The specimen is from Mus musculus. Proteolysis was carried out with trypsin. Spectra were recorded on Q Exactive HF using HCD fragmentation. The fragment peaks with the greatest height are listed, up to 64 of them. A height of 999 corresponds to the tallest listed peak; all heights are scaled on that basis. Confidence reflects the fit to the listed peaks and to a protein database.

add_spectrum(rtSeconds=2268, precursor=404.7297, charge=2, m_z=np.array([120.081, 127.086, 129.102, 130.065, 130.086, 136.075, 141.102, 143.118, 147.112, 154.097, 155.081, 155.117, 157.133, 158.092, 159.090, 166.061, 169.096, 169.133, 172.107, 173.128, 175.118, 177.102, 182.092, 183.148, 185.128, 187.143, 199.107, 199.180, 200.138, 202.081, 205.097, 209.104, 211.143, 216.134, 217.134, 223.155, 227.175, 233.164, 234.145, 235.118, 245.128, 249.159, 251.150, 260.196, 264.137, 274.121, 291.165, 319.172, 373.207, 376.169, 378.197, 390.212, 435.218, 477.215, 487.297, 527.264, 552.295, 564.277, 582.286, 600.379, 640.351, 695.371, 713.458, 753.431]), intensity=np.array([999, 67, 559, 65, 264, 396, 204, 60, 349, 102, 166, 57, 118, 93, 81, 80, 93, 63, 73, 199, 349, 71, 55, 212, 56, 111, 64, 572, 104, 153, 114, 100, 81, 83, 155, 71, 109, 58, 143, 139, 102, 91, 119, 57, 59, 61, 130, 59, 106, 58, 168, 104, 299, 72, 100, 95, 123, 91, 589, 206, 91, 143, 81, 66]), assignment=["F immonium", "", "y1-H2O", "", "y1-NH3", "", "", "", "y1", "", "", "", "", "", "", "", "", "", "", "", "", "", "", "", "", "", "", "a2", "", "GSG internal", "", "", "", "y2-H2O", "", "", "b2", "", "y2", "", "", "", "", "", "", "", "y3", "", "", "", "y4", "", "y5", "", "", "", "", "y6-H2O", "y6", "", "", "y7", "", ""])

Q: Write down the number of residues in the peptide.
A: The peptide is 8 residues long.

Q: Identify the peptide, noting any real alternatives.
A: {"LLFGSGSK": "95%", "LIFSNSK": "5%"}

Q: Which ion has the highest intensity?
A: Peak m/z 120.081 -> F immonium: the immonium ion of phenylalanine.

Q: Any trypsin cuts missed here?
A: Missed cleavages: none.

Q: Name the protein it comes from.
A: Telomerase-binding protein EST1A (Smg6, P61406), residues 433 to 440.

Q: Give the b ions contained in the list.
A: b2.